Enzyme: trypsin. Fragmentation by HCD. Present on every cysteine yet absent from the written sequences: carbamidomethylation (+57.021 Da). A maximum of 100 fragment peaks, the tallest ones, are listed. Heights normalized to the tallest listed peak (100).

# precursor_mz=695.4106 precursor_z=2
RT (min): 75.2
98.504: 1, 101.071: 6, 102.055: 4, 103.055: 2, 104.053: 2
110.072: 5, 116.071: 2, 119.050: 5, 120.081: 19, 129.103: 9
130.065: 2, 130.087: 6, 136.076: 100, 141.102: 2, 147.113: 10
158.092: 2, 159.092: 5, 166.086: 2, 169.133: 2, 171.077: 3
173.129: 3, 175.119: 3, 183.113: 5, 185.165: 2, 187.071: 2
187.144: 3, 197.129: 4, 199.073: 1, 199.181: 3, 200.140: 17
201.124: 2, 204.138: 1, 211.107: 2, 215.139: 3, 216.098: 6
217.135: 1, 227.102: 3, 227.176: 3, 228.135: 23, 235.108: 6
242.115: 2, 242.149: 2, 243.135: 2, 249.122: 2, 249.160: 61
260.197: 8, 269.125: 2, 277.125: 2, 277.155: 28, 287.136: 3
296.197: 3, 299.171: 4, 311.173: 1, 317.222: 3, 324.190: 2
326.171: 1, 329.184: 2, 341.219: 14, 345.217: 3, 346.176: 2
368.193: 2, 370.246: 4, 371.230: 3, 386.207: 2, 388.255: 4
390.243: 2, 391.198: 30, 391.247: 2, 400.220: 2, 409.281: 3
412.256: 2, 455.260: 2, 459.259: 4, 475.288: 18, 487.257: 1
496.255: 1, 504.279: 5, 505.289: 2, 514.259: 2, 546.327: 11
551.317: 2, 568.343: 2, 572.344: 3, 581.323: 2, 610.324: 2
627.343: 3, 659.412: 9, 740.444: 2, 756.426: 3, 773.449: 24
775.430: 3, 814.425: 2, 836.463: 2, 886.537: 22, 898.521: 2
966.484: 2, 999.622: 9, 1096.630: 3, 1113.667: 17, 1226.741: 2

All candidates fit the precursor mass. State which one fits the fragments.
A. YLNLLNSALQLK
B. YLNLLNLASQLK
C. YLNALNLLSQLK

It's B: YLNLLNLASQLK.

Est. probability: 0.99
Ion assignments:
101.071 imm. Q
129.103 y1-H2O
130.087 y1-NH3
136.076 imm. Y
147.113 y1
199.181 int(LL-CO)
200.140 int(LN-CO)
216.098 int(SQ)
227.176 int(LL)
228.135 int(LN)
242.149 int(QL)
249.160 a2
260.197 y2
269.125 int(ASQ-H2O)
277.155 b2
287.136 int(ASQ)
299.171 int(NLA)
311.173 int(SQL-H2O)
329.184 int(SQL)
341.219 int(LNL)
370.246 y3-H2O
371.230 y3-NH3
386.207 int(NLAS)
388.255 y3
391.198 b3
400.220 int(LASQ)
412.256 int(LNLA)
455.260 int(NLLN)
475.288 y4
487.257 b4-NH3
504.279 b4
546.327 y5
659.412 y6
756.426 y7-NH3
773.449 y7
886.537 y8
999.622 y9
1096.630 y10-NH3
1113.667 y10
1226.741 y11